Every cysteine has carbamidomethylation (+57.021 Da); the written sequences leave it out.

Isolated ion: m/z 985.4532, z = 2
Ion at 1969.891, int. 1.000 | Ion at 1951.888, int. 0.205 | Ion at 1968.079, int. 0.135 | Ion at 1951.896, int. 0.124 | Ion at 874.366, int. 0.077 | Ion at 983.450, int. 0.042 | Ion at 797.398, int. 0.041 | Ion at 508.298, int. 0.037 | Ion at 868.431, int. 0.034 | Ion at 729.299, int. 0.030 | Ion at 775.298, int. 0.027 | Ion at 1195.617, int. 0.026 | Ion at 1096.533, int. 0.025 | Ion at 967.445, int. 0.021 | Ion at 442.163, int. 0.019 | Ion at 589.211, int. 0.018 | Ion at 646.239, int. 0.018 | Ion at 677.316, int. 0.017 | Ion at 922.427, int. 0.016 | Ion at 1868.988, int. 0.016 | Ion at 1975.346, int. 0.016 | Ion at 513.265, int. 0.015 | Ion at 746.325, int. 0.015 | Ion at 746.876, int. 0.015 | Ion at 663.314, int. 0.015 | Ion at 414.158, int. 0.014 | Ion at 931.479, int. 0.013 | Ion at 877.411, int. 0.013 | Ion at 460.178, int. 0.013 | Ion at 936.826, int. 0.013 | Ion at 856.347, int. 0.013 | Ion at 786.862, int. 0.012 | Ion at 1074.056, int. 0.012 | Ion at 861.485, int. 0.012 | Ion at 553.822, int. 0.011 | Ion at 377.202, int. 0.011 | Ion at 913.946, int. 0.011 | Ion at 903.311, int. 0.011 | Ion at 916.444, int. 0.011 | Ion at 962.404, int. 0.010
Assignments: 442.163: b5-H2O, 508.298: y4, 589.211: b6, 746.876: y13-H2O^2, 775.298: b7, 797.398: y7, 856.347: b8-H2O, 868.431: y8, 874.366: b8, 877.411: y16^2, 983.450: y9, 1096.533: y10, 1195.617: y11, 1969.891: parent
Potential peptides: {"ESGGEEWVLDASDSPVHR": "fairly high"}
Elemental formula: C83H124N24O32
Share of listed intensity explained: 63%
Cleavages seen: 8 of 17
Organism: Mus musculus

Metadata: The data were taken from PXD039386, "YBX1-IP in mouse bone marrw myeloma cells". Taxonomy: Mus musculus. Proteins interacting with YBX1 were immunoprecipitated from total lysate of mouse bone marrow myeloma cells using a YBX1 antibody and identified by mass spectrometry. Conditions of this sample: material: bone marrow myeloma cells; treatment: immunoprecipitation with anti-YBX1 antibody; extract: YBX1 immunoprecipitate, in-gel trypsin digest. The proteins were cleaved with trypsin. Spectra were recorded on Q Exactive HF using CID fragmentation.